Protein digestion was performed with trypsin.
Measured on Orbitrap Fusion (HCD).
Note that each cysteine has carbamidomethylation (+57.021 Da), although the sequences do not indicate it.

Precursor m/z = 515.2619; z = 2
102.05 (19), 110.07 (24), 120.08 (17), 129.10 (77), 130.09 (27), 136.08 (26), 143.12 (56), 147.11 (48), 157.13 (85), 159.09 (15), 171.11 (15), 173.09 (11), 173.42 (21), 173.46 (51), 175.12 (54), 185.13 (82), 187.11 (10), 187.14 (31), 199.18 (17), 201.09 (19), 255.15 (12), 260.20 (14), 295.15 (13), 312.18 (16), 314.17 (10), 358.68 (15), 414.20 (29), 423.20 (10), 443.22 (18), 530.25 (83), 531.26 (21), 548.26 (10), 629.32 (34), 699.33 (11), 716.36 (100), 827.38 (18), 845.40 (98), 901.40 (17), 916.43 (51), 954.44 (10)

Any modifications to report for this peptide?
The answer is no.

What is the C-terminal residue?
That is arginine (R).

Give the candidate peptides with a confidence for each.
* LAESVSMHR (confident)

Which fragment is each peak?
mz,ion
102.05,imm E
110.07,imm H
157.13,a2
173.09,internal AE-CO
175.12,y1
185.13,b2
187.11,internal SV
201.09,internal AE
295.15,y2-NH3
312.18,y2
314.17,b3
358.68,y6(2+)
414.20,y7-H2O(2+)
423.20,y7(2+)
443.22,y3
530.25,y4
629.32,y5
699.33,y6-NH3
716.36,y6
827.38,y7-H2O
845.40,y7
916.43,y8

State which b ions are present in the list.
b2 and b3.

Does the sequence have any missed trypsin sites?
No, none.

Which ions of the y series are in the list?
y1, y2, y3, y4, y5, y6, y7 and y8.